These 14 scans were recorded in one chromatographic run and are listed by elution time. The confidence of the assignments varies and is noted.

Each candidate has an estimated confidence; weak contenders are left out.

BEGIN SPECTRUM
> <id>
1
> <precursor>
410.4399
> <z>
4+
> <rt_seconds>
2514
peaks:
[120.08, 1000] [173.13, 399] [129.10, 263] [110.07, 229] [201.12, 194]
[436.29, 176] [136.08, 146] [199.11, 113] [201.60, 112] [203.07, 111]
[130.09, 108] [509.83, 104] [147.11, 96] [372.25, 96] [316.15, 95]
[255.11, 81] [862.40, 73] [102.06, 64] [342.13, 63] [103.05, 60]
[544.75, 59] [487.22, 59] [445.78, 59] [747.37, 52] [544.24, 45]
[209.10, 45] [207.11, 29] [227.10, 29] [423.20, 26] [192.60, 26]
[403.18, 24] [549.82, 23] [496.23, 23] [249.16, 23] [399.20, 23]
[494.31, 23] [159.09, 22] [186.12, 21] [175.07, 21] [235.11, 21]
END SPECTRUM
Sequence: SLDSFPEDFC(+57.02)RHK isolated at M+1, 0.99
Mods: carbamidomethylation on C10; Backbone bonds with an ion: 8 of 12; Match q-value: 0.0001; Protein's organism: Mus musculus
Peak identities:
102.06	E immonium
110.07	H immonium
120.08	F immonium
129.10	y1-H2O
130.09	y1-NH3
147.11	y1
173.13	a2
175.07	internal DS-CO
199.11	internal PE-CO
201.12	b2
203.07	internal DS
207.11	internal SF-CO
227.10	internal PE
235.11	internal SF
316.15	b3
342.13	internal PED
403.18	b4
487.22	y7-H2O²⁺
496.23	y7²⁺
544.75	y8²⁺
747.37	y5
862.40	y6

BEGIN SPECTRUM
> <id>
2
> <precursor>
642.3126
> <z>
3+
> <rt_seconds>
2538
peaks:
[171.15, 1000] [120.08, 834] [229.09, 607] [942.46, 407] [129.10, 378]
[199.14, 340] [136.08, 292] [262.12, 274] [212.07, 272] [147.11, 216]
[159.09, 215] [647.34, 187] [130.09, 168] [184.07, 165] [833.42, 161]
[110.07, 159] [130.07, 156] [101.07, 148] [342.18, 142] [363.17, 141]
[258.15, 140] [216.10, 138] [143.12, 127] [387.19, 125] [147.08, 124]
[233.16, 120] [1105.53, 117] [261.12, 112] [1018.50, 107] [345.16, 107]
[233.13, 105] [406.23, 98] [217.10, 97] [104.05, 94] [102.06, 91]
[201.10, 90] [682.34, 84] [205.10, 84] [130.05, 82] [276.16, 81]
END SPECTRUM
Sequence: VVFNTMQSGQWGK(+57.02)EEK, 0.35
Peak identities:
101.07	Q immonium
102.06	E immonium
104.05	M immonium
120.08	F immonium
129.10	y1-H2O
130.09	y1-NH3
147.11	y1
159.09	W immonium
171.15	a2
199.14	b2
216.10	internal NT
258.15	y2-H2O
262.12	internal FN
276.16	y2
345.16	internal FNT-H2O
363.17	internal FNT
387.19	y3-H2O
647.34	y5
833.42	y6
1018.50	y8
1105.53	y9

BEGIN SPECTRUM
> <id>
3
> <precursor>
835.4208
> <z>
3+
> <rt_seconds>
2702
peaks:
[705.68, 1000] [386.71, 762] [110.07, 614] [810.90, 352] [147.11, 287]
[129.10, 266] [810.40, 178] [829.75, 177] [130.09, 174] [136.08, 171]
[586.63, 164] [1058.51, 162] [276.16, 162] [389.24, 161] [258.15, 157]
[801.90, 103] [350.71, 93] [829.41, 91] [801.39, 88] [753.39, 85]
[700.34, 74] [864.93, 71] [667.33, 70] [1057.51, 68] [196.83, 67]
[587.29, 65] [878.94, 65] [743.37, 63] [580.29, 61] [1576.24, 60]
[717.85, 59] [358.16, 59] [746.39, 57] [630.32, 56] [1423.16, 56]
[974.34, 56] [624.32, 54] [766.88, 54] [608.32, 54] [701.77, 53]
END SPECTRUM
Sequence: RSLRGSDAVSETSSVSHIEDLEK isolated at M+2, 0.90
Mods: none; Backbone bonds with an ion: 8 of 22; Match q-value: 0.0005; Protein's organism: Mus musculus
Peak identities:
110.07	H immonium
129.10	y1-H2O
130.09	y1-NH3
147.11	y1
258.15	y2-H2O
276.16	y2
358.16	internal IED
386.71	b7²⁺
389.24	y3
630.32	b12²⁺
746.39	y6
766.88	b15²⁺
801.39	b16-H2O²⁺
801.90	b16-H2O²⁺ M+1
810.40	b16²⁺
810.90	b16²⁺ M+1
878.94	b17²⁺
1057.51	b20²⁺

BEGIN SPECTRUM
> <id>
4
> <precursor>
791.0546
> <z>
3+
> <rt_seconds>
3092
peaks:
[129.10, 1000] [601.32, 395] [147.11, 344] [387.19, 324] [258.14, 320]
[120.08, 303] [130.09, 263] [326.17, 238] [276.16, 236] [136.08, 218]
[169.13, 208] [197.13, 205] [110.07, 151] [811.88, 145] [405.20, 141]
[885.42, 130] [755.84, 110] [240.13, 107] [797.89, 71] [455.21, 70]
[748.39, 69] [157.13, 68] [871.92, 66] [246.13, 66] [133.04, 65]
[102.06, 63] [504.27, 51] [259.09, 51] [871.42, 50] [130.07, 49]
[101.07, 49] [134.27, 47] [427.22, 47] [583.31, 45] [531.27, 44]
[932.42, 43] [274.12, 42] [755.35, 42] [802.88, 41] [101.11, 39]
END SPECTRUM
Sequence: KGSC(+57.02)GLSRVDSTTC(+57.02)LFPVEEK isolated at M+1, 0.90
Mods: carbamidomethylation on C4 and carbamidomethylation on C14; Backbone bonds with an ion: 7 of 20; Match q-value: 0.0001; Protein's organism: Mus musculus
Peak identities:
101.11	a1
102.06	E immonium
120.08	F immonium
129.10	y1-H2O
130.09	y1-NH3
133.04	C(cam) immonium
147.11	y1
169.13	internal PV-CO
197.13	internal PV
246.13	internal C(+57.02)L-CO
258.14	y2-H2O
259.09	internal EE
274.12	internal C(+57.02)L
276.16	y2
326.17	internal PVE
387.19	y3-H2O
405.20	y3
455.21	internal PVEE
504.27	y4
583.31	y5-H2O
601.32	y5
748.39	y6
755.35	b14²⁺
755.84	b14²⁺ M+1
802.88	b15-H2O²⁺
811.88	b15²⁺
885.42	b16²⁺

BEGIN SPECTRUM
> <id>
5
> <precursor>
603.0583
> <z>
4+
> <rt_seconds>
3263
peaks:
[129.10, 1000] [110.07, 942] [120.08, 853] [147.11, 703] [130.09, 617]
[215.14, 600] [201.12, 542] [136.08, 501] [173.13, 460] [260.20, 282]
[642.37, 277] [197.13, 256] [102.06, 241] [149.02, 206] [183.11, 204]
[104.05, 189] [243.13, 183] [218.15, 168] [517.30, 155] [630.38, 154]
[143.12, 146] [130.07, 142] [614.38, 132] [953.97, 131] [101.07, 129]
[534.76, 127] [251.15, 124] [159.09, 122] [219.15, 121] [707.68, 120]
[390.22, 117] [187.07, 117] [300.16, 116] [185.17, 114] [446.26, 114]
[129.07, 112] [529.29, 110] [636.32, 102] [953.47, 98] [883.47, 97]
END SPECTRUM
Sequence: RSWVLHEC(+57.02)LERVPENVDAAK isolated at M+1, 0.85 or RSWVLHEC(+57.02)LERVPEN(+0.98)VDAAK, 0.05
Either deamidation, or the instrument picked a heavier isotope.
Mods: carbamidomethylation on C8; Backbone bonds with an ion: 7 of 19; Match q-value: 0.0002; Protein's organism: Mus musculus
Peak identities for the first candidate:
102.06	E immonium
110.07	H immonium
129.10	y1-H2O
130.09	y1-NH3
147.11	y1
159.09	W immonium
201.12	y2-NH3
218.15	y2
390.22	b6²⁺
529.29	b4
534.76	b8²⁺
614.38	a5
642.37	b5
953.47	b15²⁺
953.97	b15²⁺ M+1

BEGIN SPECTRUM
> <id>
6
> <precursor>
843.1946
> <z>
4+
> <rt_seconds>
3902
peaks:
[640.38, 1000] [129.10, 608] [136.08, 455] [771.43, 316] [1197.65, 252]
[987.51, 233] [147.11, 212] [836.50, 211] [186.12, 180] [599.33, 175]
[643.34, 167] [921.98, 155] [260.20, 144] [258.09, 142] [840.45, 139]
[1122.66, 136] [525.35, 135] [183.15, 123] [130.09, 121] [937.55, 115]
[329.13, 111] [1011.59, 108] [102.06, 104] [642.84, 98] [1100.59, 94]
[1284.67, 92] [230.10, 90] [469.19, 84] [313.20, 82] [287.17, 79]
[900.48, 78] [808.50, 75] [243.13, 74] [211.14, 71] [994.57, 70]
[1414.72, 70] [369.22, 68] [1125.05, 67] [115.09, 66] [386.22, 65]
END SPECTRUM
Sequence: VGRVIDPVTGKPC(+57.02)AGTAYLESPLSEPREELK isolated at M+1, 0.99
Mods: carbamidomethylation on C13; Backbone bonds with an ion: 18 of 30; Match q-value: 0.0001; Protein's organism: Mus musculus
Peak identities:
102.06	E immonium
129.10	a2
130.09	y1-NH3
136.08	Y immonium
147.11	y1
183.15	internal PL-CO
186.12	internal GK
211.14	internal PL
230.10	internal PC(+57.02)-CO
243.13	internal LE
258.09	internal PC(+57.02)
260.20	y2
287.17	internal TGK
313.20	b3
329.13	internal PC(+57.02)A
369.22	b7²⁺
386.22	y6²⁺
525.35	b5
599.33	y10²⁺
640.38	b6
642.84	y11²⁺
643.34	y11²⁺ M+1
771.43	y6
808.50	a8
836.50	b8
840.45	b17²⁺
900.48	y7
921.98	b18²⁺
937.55	b9
987.51	y8
994.57	b10
1100.59	y9
1122.66	b11
1197.65	y10
1284.67	y11

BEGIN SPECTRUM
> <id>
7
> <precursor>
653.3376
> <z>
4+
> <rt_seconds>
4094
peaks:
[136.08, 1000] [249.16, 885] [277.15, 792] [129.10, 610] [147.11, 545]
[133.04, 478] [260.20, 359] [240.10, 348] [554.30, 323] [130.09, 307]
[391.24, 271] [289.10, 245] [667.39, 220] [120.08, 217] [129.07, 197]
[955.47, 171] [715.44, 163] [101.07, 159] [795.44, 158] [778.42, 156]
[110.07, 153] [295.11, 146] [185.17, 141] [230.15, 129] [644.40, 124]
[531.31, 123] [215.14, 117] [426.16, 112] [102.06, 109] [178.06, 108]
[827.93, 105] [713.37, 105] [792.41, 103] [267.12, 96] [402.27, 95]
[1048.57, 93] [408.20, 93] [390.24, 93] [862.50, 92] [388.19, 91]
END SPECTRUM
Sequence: YLLTKPAHIGSEDTGAC(+57.02)QLYMLK isolated at M+1, 0.90
Mods: carbamidomethylation on C17; Backbone bonds with an ion: 11 of 22; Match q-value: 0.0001; Protein's organism: Mus musculus
Peak identities:
101.07	Q immonium
102.06	E immonium
110.07	H immonium
129.07	internal GA
129.10	y1-H2O
130.09	y1-NH3
133.04	C(cam) immonium
136.08	Y immonium
147.11	y1
215.14	internal LT
230.15	internal TK
249.16	a2
260.20	y2
267.12	internal YM-CO
277.15	b2
289.10	internal C(+57.02)Q
295.11	internal YM
390.24	b3
391.24	y3
408.20	internal LYM
554.30	y4
667.39	y5
713.37	b13²⁺
778.42	y6-NH3
792.41	b15²⁺
795.44	y6
827.93	b16²⁺
955.47	y7

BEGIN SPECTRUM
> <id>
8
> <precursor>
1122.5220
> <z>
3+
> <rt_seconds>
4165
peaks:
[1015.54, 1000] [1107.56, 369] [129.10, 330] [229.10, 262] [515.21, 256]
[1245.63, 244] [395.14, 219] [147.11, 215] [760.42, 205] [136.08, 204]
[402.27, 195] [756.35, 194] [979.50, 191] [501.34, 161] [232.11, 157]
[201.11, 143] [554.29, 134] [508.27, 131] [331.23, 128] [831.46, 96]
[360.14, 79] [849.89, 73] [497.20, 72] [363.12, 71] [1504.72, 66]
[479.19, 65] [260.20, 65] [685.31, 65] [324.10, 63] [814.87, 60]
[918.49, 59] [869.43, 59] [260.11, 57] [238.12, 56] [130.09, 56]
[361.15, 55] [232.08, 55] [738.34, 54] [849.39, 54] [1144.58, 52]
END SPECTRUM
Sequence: KYLGRMTEQPMMC(+57.02)AYC(+57.02)VTEPSAGSDVAAIK isolated at M+1, 0.99
Mods: carbamidomethylation on C13 and carbamidomethylation on C16; Backbone bonds with an ion: 15 of 29; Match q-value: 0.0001; Protein's organism: Mus musculus
Peak identities:
129.10	y1-H2O
130.09	y1-NH3
136.08	Y immonium
147.11	y1
201.11	internal PM-CO
229.10	internal PM
232.08	internal C(+57.02)A
232.11	internal C(+57.02)V-CO
260.11	internal C(+57.02)V
260.20	y2
324.10	internal YC(+57.02)
331.23	y3
360.14	internal PMM
361.15	internal C(+57.02)VT
363.12	internal MC(+57.02)A
395.14	internal C(+57.02)AY
402.27	y4
501.34	y5
508.27	y11²⁺
515.21	internal PSAGSD
554.29	b9²⁺
760.42	y8
831.46	y9
849.39	b14²⁺
849.89	b14²⁺ M+1
918.49	y10
979.50	b8
1015.54	y11
1107.56	b9
1144.58	y12
1245.63	y13
1504.72	y15

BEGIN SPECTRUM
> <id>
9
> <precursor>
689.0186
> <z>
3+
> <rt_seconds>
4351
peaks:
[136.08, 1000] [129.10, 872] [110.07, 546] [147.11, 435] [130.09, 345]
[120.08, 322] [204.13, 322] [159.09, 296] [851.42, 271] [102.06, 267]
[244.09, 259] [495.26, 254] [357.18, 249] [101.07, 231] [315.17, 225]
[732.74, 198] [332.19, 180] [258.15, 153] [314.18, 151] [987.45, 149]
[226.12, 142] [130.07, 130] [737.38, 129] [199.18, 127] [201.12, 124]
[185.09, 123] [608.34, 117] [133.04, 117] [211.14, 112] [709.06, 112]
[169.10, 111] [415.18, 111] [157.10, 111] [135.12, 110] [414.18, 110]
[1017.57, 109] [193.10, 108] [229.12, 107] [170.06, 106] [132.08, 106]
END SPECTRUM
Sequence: WKQTEQADLINELYQGK isolated at M+1, 0.99
Mods: none; Backbone bonds with an ion: 8 of 16; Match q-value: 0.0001; Protein's organism: Mus musculus
Peak identities:
101.07	Q immonium
102.06	E immonium
129.10	y1-H2O
130.09	y1-NH3
136.08	Y immonium
147.11	y1
159.09	W immonium
201.12	internal DL-CO
204.13	y2
229.12	internal DL
244.09	internal NE
314.18	y3-H2O
315.17	y3-NH3
332.19	y3
357.18	internal INE
495.26	y4
608.34	y5
737.38	y6
851.42	y7
987.45	b8

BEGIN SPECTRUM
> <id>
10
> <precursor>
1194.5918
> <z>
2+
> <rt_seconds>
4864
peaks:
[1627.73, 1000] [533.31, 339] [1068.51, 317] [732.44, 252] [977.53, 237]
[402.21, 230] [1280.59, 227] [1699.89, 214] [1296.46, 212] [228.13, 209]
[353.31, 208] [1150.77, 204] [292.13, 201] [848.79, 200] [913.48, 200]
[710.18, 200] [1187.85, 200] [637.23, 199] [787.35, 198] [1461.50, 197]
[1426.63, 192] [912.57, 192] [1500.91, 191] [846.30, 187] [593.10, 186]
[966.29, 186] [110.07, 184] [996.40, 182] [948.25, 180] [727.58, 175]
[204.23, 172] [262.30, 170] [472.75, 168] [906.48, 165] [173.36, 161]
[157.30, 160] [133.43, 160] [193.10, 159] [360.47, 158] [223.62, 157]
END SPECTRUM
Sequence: KYQLNLPSYPDTEC(+57.02)VYRLQ isolated at M+1, 0.60
Peak identities:
402.21	b3-H2O
533.31	b4
1068.51	y8
1280.59	y10
1426.63	y11-NH3
1627.73	y13

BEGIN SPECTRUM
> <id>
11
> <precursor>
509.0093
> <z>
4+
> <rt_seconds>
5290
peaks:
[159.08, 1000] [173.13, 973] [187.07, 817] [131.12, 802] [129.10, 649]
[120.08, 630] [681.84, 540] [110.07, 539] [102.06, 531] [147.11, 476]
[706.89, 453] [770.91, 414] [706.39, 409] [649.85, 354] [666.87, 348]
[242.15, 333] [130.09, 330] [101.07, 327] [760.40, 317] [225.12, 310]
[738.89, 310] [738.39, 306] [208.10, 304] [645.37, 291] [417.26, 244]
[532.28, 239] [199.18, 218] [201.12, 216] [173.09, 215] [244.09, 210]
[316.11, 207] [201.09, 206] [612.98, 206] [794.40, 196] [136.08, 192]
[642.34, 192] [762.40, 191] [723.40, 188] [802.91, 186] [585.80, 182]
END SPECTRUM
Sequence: LQDAEIARLM(+15.99)DDLDRNK isolated at M+1, 0.99
Mods: oxidation on M10; Backbone bonds with an ion: 9 of 16; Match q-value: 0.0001; Protein's organism: Mus musculus
Peak identities:
101.07	Q immonium
102.06	E immonium
129.10	y1-H2O
130.09	y1-NH3
147.11	y1
225.12	b2-NH3
242.15	b2
316.11	internal DAE
417.26	y3
532.28	y4
645.37	y5
649.85	y11-CH4SO²⁺
681.84	y11²⁺
706.39	y12-CH4SO²⁺
706.89	y12-CH4SO²⁺ M+1
738.39	y12²⁺
738.89	y12²⁺ M+1
760.40	y6
770.91	y13-CH4SO²⁺
794.40	y13-NH3²⁺
802.91	y13²⁺

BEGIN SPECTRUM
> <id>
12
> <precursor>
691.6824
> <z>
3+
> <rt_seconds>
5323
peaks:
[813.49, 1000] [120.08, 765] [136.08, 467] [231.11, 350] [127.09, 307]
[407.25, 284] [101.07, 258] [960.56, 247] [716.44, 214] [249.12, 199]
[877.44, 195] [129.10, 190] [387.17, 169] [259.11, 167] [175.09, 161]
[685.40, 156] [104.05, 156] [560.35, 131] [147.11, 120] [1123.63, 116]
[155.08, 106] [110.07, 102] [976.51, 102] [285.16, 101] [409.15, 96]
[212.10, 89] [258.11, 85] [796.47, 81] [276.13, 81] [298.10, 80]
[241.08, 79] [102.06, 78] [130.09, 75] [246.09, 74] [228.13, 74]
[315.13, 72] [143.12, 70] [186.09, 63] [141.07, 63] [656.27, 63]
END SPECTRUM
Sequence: EFQEGLNMYFPGVSRLGK isolated at M+1, 0.90
Mods: none; Backbone bonds with an ion: 6 of 17; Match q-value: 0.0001; Protein's organism: Mus musculus
Peak identities:
101.07	Q immonium
102.06	a1
104.05	M immonium
120.08	F immonium
127.09	internal PG-CO
129.10	y1-H2O
130.09	y1-NH3
136.08	Y immonium
147.11	y1
155.08	internal PG
228.13	internal LN
246.09	internal NM
249.12	a2
258.11	internal QE
259.11	b2-H2O
276.13	internal FQ
285.16	internal GLN
315.13	internal QEG
387.17	b3-H2O
407.25	y8²⁺
409.15	internal NMY
560.35	y5
716.44	y7
796.47	y8-NH3
813.49	y8
960.56	y9
1123.63	y10

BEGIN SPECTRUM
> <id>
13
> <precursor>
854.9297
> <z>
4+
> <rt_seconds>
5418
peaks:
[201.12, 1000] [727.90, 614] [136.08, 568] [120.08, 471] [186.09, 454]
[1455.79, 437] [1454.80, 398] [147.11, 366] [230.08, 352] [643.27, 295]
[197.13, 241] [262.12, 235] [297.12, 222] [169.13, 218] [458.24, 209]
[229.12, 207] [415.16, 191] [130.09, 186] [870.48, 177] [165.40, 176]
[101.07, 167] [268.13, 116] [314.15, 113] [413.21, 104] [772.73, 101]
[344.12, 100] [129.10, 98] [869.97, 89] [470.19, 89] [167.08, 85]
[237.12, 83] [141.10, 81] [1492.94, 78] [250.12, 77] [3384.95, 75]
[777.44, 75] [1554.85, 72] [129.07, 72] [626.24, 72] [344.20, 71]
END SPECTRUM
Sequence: DINDNAPVFNPSTYQGQVPENEVNARIATLK isolated at M+2, 0.55
Peak identities:
101.07	Q immonium
120.08	F immonium
129.10	y1-H2O
130.09	y1-NH3
136.08	Y immonium
147.11	y1
169.13	internal PV-CO
186.09	internal NA
197.13	internal PV
201.12	a2
229.12	b2
230.08	internal ND
262.12	internal FN
314.15	internal QGQ
344.12	internal NDN
344.20	internal PVF
413.21	internal QGQV
415.16	internal NDNA
458.24	internal PVFN
470.19	internal PENE
626.24	b6-NH3
643.27	b6
727.90	y13²⁺
777.44	y14²⁺
1454.80	y13
1455.79	y13 M+1

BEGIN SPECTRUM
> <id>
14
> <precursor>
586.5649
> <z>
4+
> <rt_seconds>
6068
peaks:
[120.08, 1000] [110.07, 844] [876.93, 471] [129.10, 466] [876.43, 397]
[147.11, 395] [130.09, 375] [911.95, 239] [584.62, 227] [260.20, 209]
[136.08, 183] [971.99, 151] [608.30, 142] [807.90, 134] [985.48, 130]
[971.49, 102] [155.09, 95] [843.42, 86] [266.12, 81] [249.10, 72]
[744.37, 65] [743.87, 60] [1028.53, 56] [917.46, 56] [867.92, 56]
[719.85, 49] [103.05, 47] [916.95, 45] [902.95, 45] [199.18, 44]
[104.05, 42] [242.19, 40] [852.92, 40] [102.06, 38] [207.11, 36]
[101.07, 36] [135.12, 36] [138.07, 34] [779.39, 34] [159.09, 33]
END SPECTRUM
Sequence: HQGRFQTSGPARDVVDAFLLK isolated at M+1, 0.90
Mods: none; Backbone bonds with an ion: 7 of 20; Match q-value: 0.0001; Protein's organism: Mus musculus
Peak identities:
101.07	Q immonium
110.07	H immonium
120.08	F immonium
129.10	y1-H2O
130.09	y1-NH3
147.11	y1
242.19	y2-H2O
249.10	b2-NH3
260.20	y2
266.12	b2
584.62	b16³⁺
608.30	b17³⁺
719.85	b13²⁺
867.92	b16-NH3²⁺
876.43	b16²⁺
876.93	b16²⁺ M+1
911.95	b17²⁺
985.48	b18²⁺

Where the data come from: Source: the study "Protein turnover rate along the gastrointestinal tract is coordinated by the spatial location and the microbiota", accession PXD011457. The origin of the sample is Mus musculus. Protease used: trypsin. The experiment used HCD for fragmentation.